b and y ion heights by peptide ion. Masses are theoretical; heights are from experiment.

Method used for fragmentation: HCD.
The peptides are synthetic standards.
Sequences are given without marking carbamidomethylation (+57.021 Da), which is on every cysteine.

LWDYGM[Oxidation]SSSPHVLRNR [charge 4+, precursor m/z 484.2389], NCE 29
175.119 : 9 = y1+, 289.162 : 2 = y2+
297.847 : 5 = y7+++, 300.171 : 16 = b2+
329.211 : 1 = y5++, 397.741 : 5 = y6++
415.198 : 8 = b3+, 433.891 : 2 = y11+++
446.267 : 34 = y7++, 489.783 : 35 = y8++
507.253 : 9 = y13+++, 533.299 : 33 = y9++
576.815 : 100 = y10++, 635.282 : 14 = b5+
650.333 : 14 = y11++, 678.844 : 58 = y12++
760.375 : 13 = y13++, 817.889 : 7 = y14++

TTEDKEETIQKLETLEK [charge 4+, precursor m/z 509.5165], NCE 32
147.113 : 67 = y1+, 203.103 : 92 = b2+
276.155 : 29 = y2+, 352.659 : 3 = b6++
366.711 : 5 = y6++, 367.889 : 2 = y9+++
389.239 : 14 = y3+, 417.180 : 4 = b7++
430.758 : 19 = y7++, 447.172 : 3 = b4+
490.287 : 45 = y4+, 494.787 : 20 = y8++
530.298 : 17 = y13+++, 551.329 : 19 = y9++
568.640 : 39 = y14+++, 575.267 : 3 = b5+
601.853 : 35 = y10++, 611.654 : 46 = y15+++
619.330 : 67 = y5+, 645.337 : 100 = y16+++
666.374 : 20 = y11++, 704.310 : 5 = b6+
730.896 : 33 = y12++, 732.414 : 88 = y6+
773.386 : 3 = b13++, 794.943 : 16 = y13++
823.910 : 2 = b14++, 833.352 : 15 = b7+
852.457 : 24 = y14++, 860.509 : 58 = y7+
916.978 : 2 = y15++, 934.400 : 6 = b8+
988.567 : 22 = y8+, 1047.484 : 2 = b9+
1101.651 : 5 = y9+

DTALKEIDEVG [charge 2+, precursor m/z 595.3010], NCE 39
175.108 : 100 = y2+, 217.082 : 66 = b2+
288.119 : 76 = b3+, 401.203 : 51 = b4+
529.298 : 21 = b5+, 658.341 : 80 = b6+
771.425 : 51 = b7+, 886.452 : 61 = b8+
1015.494 : 25 = b9+

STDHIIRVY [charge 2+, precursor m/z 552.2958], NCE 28
182.081 : 100 = y1+, 189.087 : 5 = b2+
400.742 : 42 = y6++, 412.225 : 27 = b7++
437.251 : 11 = y3+, 441.173 : 24 = b4+
458.256 : 27 = y7++, 461.759 : 19 = b8++
508.780 : 9 = y8++, 550.335 : 42 = y4+
554.257 : 15 = b5+, 663.419 : 36 = y5+
667.341 : 5 = b6+, 800.478 : 8 = y6+
915.505 : 12 = y7+

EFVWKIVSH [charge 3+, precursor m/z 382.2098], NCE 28
156.077 : 100 = y1+, 243.109 : 91 = y2+
292.182 : 18 = y5++, 342.177 : 52 = y3+
385.221 : 45 = y6++, 434.756 : 14 = y7++
455.261 : 80 = y4+, 583.356 : 52 = y5+
769.436 : 14 = y6+

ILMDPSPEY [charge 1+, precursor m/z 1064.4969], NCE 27
182.081 : 1 = y1+, 227.175 : 11 = b2+
311.124 : 2 = y2+, 358.216 : 2 = b3+
408.177 : 81 = y3+, 473.243 : 23 = b4+
495.209 : 10 = y4+, 570.296 : 6 = b5+
592.261 : 100 = y5+, 657.328 : 42 = b6+
707.288 : 27 = y6+, 754.380 : 2 = b7+
838.329 : 14 = y7+, 883.423 : 15 = b8+
951.413 : 3 = y8+

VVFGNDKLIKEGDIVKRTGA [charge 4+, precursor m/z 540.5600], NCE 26
147.076 : 1 = y2+, 199.144 : 10 = b2+
372.740 : 2 = y7++, 404.225 : 1 = y4+
458.764 : 1 = y9++, 509.979 : 1 = y14+++
523.285 : 2 = y10++, 586.335 : 2 = y16+++
587.333 : 2 = y11++, 605.343 : 12 = y17+++
631.389 : 1 = y6+, 643.875 : 1 = y12++
654.365 : 100 = y18+++, 687.388 : 11 = y19+++
700.417 : 1 = y13++, 708.380 : 1 = b13++
764.922 : 1 = b14++

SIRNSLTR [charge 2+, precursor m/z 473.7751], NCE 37
175.119 : 100 = y1+, 201.123 : 25 = b2+
276.167 : 9 = y2+, 357.224 : 13 = b3+
373.717 : 10 = y6++, 386.719 : 3 = b7++
389.251 : 8 = y3+, 430.259 : 6 = y7++
471.267 : 9 = b4+, 476.283 : 28 = y4+
558.299 : 30 = b5+, 590.326 : 61 = y5+
671.383 : 32 = b6+, 746.427 : 4 = y6+
772.431 : 23 = b7+

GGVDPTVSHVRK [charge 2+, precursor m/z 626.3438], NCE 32
115.050 : 1 = b2+, 147.113 : 3 = y1+
214.119 : 15 = b3+, 303.214 : 5 = y2+
329.146 : 15 = b4+, 363.224 : 3 = y6++
402.282 : 4 = y3+, 413.748 : 4 = y7++
462.275 : 100 = y8++, 519.788 : 18 = y9++
527.246 : 2 = b6+, 539.341 : 8 = y4+
553.291 : 3 = b11++, 569.322 : 2 = y10++
597.833 : 2 = y11++, 725.442 : 12 = y6+
826.489 : 11 = y7+, 923.542 : 56 = y8+
949.474 : 2 = b10+, 1038.569 : 10 = y9+

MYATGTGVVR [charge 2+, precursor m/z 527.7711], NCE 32
175.119 : 6 = y1+, 274.187 : 2 = y2+
295.111 : 26 = b2+, 366.148 : 10 = b3+
373.256 : 1 = y3+, 430.277 : 6 = y4+
531.325 : 6 = y5+, 588.346 : 29 = y6+
689.394 : 46 = y7+, 760.431 : 100 = y8+
923.495 : 24 = y9+

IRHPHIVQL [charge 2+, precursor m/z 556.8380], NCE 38
132.102 : 4 = y1+, 252.656 : 1 = b4++
260.160 : 8 = y2+, 270.192 : 16 = b2+
321.185 : 100 = b5++, 359.229 : 2 = y3+
377.727 : 32 = b6++, 407.251 : 28 = b3+
427.261 : 12 = b7++, 491.291 : 4 = b8++
500.296 : 1 = y8++, 504.304 : 4 = b4+
609.372 : 1 = y5+, 641.363 : 67 = b5+
706.425 : 1 = y6+, 754.447 : 19 = b6+
853.516 : 10 = b7+, 981.574 : 1 = b8+
999.585 : 1 = y8+

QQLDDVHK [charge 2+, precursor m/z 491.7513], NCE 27
147.113 : 63 = y1+, 257.124 : 23 = b2+
284.172 : 17 = y2+, 363.693 : 57 = y6++
383.240 : 20 = y3+, 418.698 : 17 = b7++
498.267 : 23 = y4+, 613.294 : 88 = y5+
726.378 : 100 = y6+